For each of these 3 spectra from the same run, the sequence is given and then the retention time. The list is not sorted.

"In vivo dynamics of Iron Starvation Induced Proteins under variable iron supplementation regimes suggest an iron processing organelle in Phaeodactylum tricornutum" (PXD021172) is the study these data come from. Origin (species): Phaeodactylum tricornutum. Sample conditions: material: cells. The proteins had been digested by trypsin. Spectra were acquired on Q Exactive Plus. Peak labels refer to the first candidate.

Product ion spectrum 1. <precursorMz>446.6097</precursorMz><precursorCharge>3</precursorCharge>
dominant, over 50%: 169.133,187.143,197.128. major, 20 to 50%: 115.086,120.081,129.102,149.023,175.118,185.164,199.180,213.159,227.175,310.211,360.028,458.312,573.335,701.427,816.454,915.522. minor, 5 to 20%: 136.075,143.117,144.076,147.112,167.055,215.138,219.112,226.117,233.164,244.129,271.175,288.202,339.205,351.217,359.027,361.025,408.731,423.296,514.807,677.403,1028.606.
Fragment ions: y1 at 175.118, y2 at 288.202, y4 at 458.312, y5 at 573.335, y6 at 701.427, y6++ at 351.217, y7 at 816.454, y7++ at 408.731, y8 at 915.522, y9 at 1028.606, y9++ at 514.807, b2 at 197.128, b3 at 310.211, b4 at 423.296, y2-NH3 at 271.175, a2 at 169.133, internal-VI-CO at 185.164, internal-IL-CO at 199.180, internal-VI at 213.159, internal-IL at 227.175, internal-DK at 244.129
Proposed peptide: PVILVDKDGIIR
How sure: almost certain, 99%
Retention time: 42.7 min

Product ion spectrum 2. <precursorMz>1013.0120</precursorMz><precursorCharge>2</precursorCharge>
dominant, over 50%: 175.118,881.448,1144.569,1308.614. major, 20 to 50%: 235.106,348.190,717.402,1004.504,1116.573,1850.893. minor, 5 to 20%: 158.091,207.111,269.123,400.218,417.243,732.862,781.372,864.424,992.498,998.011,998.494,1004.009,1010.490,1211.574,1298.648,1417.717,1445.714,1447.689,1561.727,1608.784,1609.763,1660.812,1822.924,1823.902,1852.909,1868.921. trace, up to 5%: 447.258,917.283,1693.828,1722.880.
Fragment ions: y1 at 175.118, y3 at 417.243, y7 at 881.448, y8 at 1010.490, y10 at 1211.574, y11 at 1308.614, y12++ at 732.862, b2 at 235.106, b3 at 348.190, b4 at 447.258, b6 at 717.402, b10 at 1144.569, b12 at 1298.648, b13 at 1445.714, b14 at 1608.784, b16 at 1850.893, y1-NH3 at 158.091, y3-NH3 at 400.218, y7-NH3 at 864.424, y12-NH3 at 1447.689, y13-NH3 at 1561.727, y13-NH3++ at 781.372, y14-NH3 at 1660.812, b9-NH3 at 998.494, a2 at 207.111, a10 at 1116.573, a13 at 1417.717, precursor-H2O++ at 1004.009, precursor-NH3++ at 1004.504
Proposed peptide: SFIVNRPSNEPGFYLER
How sure: almost certain, 99%
Retention time: 47.7 min

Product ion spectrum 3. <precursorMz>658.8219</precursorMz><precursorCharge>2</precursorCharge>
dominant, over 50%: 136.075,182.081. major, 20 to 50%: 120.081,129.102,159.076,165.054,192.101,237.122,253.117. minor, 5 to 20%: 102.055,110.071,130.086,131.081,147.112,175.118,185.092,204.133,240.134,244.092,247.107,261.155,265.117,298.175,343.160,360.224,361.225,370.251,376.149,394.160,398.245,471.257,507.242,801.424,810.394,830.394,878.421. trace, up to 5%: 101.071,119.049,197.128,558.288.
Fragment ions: y1 at 182.081, y2 at 253.117, y7 at 810.394, b2 at 265.117, b3 at 394.160, b4 at 507.242, b7 at 878.421, b2-H2O at 247.107, b3-H2O at 376.149, a2 at 237.122, internal-SA-CO at 131.081, internal-SA at 159.076, internal-NE at 244.092, internal-NEV at 343.160, internal-KNEV at 471.257, Imm-E at 102.055, Imm-Y at 136.075
Proposed peptide: YTEIKNEVSAY
How sure: almost certain, 99%
Retention time: 32.9 min